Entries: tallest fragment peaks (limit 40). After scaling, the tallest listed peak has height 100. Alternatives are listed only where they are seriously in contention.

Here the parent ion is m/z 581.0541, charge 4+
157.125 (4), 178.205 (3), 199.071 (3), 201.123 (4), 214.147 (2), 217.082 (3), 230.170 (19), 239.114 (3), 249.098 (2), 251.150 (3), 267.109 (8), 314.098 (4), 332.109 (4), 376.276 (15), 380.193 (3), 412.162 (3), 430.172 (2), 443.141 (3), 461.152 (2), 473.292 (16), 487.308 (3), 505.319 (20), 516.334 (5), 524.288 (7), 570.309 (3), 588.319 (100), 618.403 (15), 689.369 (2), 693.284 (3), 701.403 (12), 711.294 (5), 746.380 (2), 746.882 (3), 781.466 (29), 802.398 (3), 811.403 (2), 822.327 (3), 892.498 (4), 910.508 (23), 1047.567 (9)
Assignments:
| m/z | ion |
|---|---|
| 588.32 | b3+ |
| 781.47 | y4+ |
| 910.51 | y5+ |
| 505.32 | y2+ |
| 230.17 | cleaved tag |
| 473.29 | b2+ |
| 618.40 | y3+ |
| 376.28 | y1+ |
| 701.40 | b4+ |
| 1047.57 | y6+ |
| 267.11 | internal HE |
| 524.29 | y6++ |
| 892.50 | y5-H2O+ |
| 332.11 | internal DTD |
| 314.10 | internal DTD-H2O |
| 251.15 | internal IH |
| 746.88 | y10++ isotope |
| 199.07 | internal DT-H2O |
| 487.31 | y2-H2O+ |
| 570.31 | b3-H2O+ |
| 239.11 | internal HE-CO |
| 380.19 | internal IHE |
| 412.16 | internal HEY-H2O |
| 217.08 | internal DT |
| 461.15 | internal EDTD |
| 249.10 | internal HE-H2O |
| 746.38 | y10++ |
| 430.17 | internal HEY |
Call: K(tmt)DDLEDTDIHEYLEK(tmt) (confidence 95%)
Elemental formula: C96[13C]8H163N21[15N]2O36 | Calculated monoisotopic mass: 2320.1840 Da | Intensity explained: 89% | Bond coverage: 10 of 14 | Protein match: GTPase IMAP family member 4 (Gimap4, Q99JY3) | Residues: 156-170 | Stretches of unproven order: K1-D2, D6-I9

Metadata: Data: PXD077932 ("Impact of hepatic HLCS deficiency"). The specimen is from Mus musculus. Sample details: run type: fraction series; material: liver; genotype: Hlcs floxed; time: 24 h fasted; tmt mix: eGFP-injected control and iCre-injected Hlcs liver knockout; fraction: 24. Protein digestion was performed with trypsin. Spectra were recorded on Orbitrap Fusion Lumos using HCD fragmentation.